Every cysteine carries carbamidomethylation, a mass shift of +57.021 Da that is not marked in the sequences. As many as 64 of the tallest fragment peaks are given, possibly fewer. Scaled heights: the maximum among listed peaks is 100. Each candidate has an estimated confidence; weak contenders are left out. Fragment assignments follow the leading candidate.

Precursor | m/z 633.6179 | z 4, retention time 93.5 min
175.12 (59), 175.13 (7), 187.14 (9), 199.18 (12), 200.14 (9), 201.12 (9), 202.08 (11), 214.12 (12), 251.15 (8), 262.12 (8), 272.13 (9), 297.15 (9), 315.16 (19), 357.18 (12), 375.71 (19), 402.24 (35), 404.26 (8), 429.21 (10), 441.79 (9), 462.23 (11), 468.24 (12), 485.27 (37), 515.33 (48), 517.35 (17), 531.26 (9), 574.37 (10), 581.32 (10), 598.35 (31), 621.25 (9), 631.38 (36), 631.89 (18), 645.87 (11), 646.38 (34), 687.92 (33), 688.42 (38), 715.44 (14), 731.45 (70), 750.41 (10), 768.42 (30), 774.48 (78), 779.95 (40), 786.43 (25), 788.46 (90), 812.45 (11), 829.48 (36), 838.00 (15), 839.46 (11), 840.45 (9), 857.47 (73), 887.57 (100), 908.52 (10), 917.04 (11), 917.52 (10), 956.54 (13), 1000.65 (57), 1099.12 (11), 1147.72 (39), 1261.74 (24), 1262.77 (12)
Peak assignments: y1 = 175.12, internal-SL = 201.12, internal-NS = 202.08, internal-VN = 214.12, internal-NF = 262.12, internal-NSL-H2O = 297.15, internal-NSL = 315.16, internal-IEN = 357.18, y3 = 404.26, internal-NSLN = 429.21, internal-SLNF = 462.23, b4-NH3 = 468.24, b4 = 485.27, y4 = 517.35, y9^2 = 574.37, b5-NH3 = 581.32, b5 = 598.35, y10^2 = 631.38, y5 = 646.38, y11^2 = 687.92, y11^2 iso1 = 688.42, y12^2 = 731.45, b7-H2O = 768.42, y6 = 774.48, y13-NH3^2 = 779.95, b7 = 786.43, y13^2 = 788.46, y14-NH3^2 = 829.48, y14^2 = 838.00, b8-H2O = 839.46, b8-NH3 = 840.45, b8 = 857.47, y7 = 887.57, y16-NH3^2 = 908.52, y16^2 = 917.04, b9 = 956.54, y8 = 1000.65, y9 = 1147.72
Match: KIENLTSAVNSLNFIIKELTKR [0.99]
Modifications: none
Calculated monoisotopic mass: 2530.4483 Da
Matched intensity: 79%
Cleavages seen: 17 of 21
Protein: Multimerin-1 (MMRN1, Q13201)
Position in protein: 677-698
Organism: Homo sapiens
Measured neutral mass: 2530.442 Da

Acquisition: Sample from Homo sapiens. Recorded for this sample: clinical group: rheumatoid arthritis; material: CD14+ monocytes; method: LC-MS/MS Q Exactive. Digest: trypsin. Fragmented using HCD.